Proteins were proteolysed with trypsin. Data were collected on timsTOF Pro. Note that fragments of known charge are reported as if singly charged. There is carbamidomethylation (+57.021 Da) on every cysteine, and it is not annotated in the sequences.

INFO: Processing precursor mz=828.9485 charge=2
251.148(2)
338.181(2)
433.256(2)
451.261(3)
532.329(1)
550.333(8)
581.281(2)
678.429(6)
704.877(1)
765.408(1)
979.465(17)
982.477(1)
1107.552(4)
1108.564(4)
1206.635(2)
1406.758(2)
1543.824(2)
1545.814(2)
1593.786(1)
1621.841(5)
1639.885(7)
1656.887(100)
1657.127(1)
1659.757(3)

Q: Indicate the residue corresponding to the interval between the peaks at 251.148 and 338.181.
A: A residue mass of 87.032, that of serine (S), matches the observed gap of 87.033.

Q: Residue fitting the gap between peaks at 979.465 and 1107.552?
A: The gap amounts to 128.087; the matching residue is lysine (K) at residue mass 128.095.

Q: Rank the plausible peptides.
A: LHSLVKPSVDFVCR
Match confidence: near certain, 99%

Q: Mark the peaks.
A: 581.281 y4 | 979.465 y8 | 1107.552 y9 +K | 1206.635 y10 +V | 1406.758 y12 +SL | 1543.824 y13 +H | 251.148 b2 +LH | 338.181 b3 +S | 451.261 b4 +L | 550.333 b5 +V | 678.429 b6 +K | 433.256 b4-H2O | 532.329 b5-H2O | 1656.887 precursor | 1108.564 y9 13C

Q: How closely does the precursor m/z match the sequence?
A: We calculate m/z 828.9481, so the error is +0.4 ppm.

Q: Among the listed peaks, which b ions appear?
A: b2, b3, b4, b5 and b6.

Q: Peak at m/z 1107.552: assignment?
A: What appears at m/z 1107.552 is y9, namely the last 9 residues (KPSVDFVCR), charge 1+.

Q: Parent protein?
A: Glutathione S-transferase LANCL1 (Lancl1, O89112), residues 240 to 253.